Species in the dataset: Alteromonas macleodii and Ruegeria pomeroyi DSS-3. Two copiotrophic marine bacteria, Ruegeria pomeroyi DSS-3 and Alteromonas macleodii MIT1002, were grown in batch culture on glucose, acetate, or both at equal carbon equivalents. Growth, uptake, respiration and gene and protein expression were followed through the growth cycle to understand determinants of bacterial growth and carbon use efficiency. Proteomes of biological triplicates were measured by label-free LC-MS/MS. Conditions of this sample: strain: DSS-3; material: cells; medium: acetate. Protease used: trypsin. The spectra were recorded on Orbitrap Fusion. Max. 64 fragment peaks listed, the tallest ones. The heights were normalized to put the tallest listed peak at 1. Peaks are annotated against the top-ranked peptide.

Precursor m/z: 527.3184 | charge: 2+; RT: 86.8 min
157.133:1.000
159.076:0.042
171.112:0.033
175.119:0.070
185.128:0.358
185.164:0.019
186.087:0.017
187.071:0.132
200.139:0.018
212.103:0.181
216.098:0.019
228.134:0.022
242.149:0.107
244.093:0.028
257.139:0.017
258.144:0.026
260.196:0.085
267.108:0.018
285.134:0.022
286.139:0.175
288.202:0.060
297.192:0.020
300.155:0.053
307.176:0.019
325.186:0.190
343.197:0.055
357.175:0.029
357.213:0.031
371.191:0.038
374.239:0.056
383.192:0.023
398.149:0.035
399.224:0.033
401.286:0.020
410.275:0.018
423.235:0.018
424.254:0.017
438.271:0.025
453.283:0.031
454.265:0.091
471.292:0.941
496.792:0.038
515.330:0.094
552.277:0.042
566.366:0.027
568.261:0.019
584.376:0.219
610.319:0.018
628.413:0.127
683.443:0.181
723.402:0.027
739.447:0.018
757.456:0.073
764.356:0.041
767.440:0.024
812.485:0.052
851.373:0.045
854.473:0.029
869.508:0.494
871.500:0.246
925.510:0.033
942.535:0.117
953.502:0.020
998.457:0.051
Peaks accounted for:
y(2) +LK	260.20
y(3) +N	374.24
y(4) +P	471.29
y(5) +L	584.38
y(6) +V	683.44
y(7) +E	812.49
y(8) +G	869.51
b(2) +AL	185.13
b(3) +G	242.15
b(4) +E	371.19
y(3)-NH3	357.21
y(4)-H2O	453.28
y(4)-NH3	454.27
a(2)	157.13
a(4)	343.20
int GE-CO	159.08
int LG	171.11
int GE	187.07
int NL-CO	200.14
int PN	212.10
int NL	228.13
int GEV	286.14
int LGE	300.16
int LPN	325.19
int LGEV	399.22
int VLPN	424.25
int LPNL	438.27
Assignment: ALGEVLPNLK (confidence 99%)
Modified residues: none | Elemental formula: C48H84N12O14 | Monoisotopic mass: 1052.6230 Da | Precursor error: -0.7 ppm | From protein: Glyceraldehyde-3-phosphate dehydrogenase, type I (gap-3, Q5LRD1) | Species: Ruegeria pomeroyi
Probably co-isolated: LANELNILR, charge 2, m/z 528.31; its peaks: y(1) 175.12, y(2) 288.20, y(3) 401.29, y(4) 515.33, y(5) 628.41, y(6) 757.46, y(7) 871.50, y(8) 942.54